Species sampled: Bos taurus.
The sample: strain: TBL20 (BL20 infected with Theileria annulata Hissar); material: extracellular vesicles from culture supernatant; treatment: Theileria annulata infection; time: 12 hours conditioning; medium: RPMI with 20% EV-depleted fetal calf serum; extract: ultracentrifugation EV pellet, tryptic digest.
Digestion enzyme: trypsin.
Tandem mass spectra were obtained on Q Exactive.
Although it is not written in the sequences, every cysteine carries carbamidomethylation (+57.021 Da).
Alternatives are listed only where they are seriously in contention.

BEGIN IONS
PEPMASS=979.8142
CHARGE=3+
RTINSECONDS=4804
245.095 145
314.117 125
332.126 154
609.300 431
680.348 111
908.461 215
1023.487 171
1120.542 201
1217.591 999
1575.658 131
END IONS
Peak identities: 245.095 -> int PM(ox) | 314.117 -> int PM(ox)S-18 | 332.126 -> int PM(ox)S | 609.300 -> y10(2+) | 680.348 -> y5 | 908.461 -> y7 | 1023.487 -> y8 | 1120.542 -> y9 | 1217.591 -> y10
Best candidate: GTEAVGSTFLEAIPM(ox)SLPPDVEFNRPF
How sure: 0.60
Alternative assignments: something unlisted - 0.40